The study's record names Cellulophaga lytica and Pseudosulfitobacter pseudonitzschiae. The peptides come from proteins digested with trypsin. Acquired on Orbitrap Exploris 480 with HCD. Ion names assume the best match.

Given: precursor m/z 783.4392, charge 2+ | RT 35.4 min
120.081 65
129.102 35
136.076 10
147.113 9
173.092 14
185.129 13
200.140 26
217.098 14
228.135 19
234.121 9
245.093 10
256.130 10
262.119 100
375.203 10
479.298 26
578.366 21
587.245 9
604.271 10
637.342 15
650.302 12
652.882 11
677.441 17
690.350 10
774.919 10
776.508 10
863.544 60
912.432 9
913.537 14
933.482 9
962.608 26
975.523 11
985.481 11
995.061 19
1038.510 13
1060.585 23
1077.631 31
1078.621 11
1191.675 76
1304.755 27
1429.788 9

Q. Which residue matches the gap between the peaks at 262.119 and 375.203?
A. They sit 113.084 apart, and that matches leucine or isoleucine (L/I) (residue mass 113.084).

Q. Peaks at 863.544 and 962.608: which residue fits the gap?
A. The difference is 99.064, which corresponds to valine (V), residue mass 99.068.

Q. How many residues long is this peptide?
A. 14 residues in total.

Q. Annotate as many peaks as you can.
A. y1 at 147.113, y4 at 479.298, y5 at 578.366, y6 at 677.441, y7 at 776.508, y8 at 863.544, y9 at 962.608, y10 at 1077.631, y11 at 1191.675, y12 at 1304.755, y12++ at 652.882, b2 at 262.119, b3 at 375.203, b5 at 604.271, y1-H2O at 129.102, b2-NH3 at 245.093, b5-NH3 at 587.245, a2 at 234.121, precursor-NH3++ at 774.919, internal-NI-CO at 200.140, internal-NI at 228.135, imm. F at 120.081

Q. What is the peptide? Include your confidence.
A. FNINDVSVVVGFKK - 99%

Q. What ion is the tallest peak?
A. The peak at m/z 262.119 is b2: the first 2 residues (FN), charge 1+.